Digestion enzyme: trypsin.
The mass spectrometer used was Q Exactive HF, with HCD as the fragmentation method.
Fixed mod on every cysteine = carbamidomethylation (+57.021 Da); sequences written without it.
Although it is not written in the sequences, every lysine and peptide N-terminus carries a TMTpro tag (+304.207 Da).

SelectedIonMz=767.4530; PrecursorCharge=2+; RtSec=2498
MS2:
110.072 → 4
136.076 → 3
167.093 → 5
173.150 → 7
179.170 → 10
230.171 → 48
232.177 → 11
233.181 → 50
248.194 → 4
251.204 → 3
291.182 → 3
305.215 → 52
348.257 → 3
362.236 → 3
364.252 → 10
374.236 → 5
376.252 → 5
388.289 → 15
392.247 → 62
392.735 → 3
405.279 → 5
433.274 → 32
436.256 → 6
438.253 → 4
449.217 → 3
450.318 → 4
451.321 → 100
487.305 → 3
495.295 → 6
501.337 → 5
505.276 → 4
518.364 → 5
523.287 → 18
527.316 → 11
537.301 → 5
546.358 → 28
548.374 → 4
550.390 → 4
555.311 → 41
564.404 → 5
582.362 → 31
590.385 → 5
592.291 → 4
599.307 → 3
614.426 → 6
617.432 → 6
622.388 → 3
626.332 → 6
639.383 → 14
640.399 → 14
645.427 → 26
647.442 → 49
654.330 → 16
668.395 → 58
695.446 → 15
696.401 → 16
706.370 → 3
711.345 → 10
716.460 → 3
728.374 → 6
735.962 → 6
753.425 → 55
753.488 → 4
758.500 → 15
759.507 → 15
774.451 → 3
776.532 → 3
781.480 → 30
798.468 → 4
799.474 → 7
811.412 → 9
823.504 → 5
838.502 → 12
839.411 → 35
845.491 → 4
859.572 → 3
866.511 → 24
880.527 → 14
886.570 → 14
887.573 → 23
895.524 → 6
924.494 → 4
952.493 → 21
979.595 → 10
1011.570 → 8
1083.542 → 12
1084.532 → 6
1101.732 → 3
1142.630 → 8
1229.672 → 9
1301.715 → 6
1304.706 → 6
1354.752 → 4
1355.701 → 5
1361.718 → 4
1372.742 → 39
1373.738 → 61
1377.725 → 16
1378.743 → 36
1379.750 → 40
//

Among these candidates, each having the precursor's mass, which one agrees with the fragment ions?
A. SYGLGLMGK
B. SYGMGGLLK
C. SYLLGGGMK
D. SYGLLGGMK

Answer: C

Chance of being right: 99%
Marked peaks:
136.076 → Imm-Y
305.215 → whole tag
364.252 → a1
392.247 → b1
451.321 → y1
527.316 → a2
537.301 → b2-18
555.311 → b2
582.362 → y2
639.383 → y3
640.399 → a3
668.395 → b3
696.401 → y4
753.425 → y5
753.488 → a4
781.480 → b4
838.502 → b5
866.511 → y6
895.524 → b6
979.595 → y7